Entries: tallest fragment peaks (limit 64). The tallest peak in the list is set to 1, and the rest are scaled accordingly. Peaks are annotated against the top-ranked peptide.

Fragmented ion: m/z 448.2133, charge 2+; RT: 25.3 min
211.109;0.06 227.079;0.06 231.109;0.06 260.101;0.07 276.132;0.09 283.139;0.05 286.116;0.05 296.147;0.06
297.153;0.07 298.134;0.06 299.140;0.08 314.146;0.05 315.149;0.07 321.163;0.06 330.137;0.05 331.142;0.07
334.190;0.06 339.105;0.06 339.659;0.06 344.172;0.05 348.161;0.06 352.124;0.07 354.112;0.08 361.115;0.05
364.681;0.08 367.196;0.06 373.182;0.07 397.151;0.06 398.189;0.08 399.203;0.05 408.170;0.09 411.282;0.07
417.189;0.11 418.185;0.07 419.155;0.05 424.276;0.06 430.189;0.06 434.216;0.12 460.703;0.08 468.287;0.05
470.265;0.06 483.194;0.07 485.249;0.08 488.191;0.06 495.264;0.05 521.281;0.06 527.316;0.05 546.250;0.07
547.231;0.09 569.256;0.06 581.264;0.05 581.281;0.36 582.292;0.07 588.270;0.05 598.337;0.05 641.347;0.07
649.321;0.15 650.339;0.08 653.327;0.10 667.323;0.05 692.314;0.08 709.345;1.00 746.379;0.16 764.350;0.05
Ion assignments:
- 709.345: y6
- 581.281: y4
- 434.216: y3
- 417.189: y3-NH3
- 276.132: int. GAF
- 692.314: y6-NH3
- 315.149: b3
Assignment: WGAFC(cam)VR
Certainty: 0.70
Close rivals: other (0.30)

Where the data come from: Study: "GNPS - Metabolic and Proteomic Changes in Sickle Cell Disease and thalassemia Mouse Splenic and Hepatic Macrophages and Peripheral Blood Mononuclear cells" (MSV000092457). This sample is of Mus musculus origin. Experimental condition: material: spleen macrophages; health: beta-thalassemia; genotype: Hbbth3/+ (heterozygous beta1/beta2 globin deletion). The digest was prepared with trypsin. Spectrometer: timsTOF Pro 2.